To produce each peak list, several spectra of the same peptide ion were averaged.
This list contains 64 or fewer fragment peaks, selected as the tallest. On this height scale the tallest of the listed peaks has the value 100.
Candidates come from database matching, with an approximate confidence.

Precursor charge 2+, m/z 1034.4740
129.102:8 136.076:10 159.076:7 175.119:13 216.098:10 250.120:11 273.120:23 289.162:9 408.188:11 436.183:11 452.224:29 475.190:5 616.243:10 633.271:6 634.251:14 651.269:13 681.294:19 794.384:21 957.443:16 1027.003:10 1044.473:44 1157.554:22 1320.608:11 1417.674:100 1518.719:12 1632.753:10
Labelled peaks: 175.12 [y1], 289.16 [y3], 452.22 [y4], 681.29 [y6], 794.38 [y7], 957.44 [y8], 1044.47 [y9], 1157.55 [y10], 1320.61 [y11], 1417.67 [y12], 1518.72 [y13], 1632.75 [y14], 159.08 [b2], 273.12 [b3], 436.18 [b4], 651.27 [b6], 634.25 [b6-NH3], 408.19 [a4], 216.10 [internal-NT], 136.08 [imm Y]
Best hit: SANYNTPYLSYINDYGGR
Confidence in the match: almost certain, 99%
Runners-up: none in contention
Explained intensity: 89%

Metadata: The origin of the sample is Escherichia coli. Fragmentation used: HCD.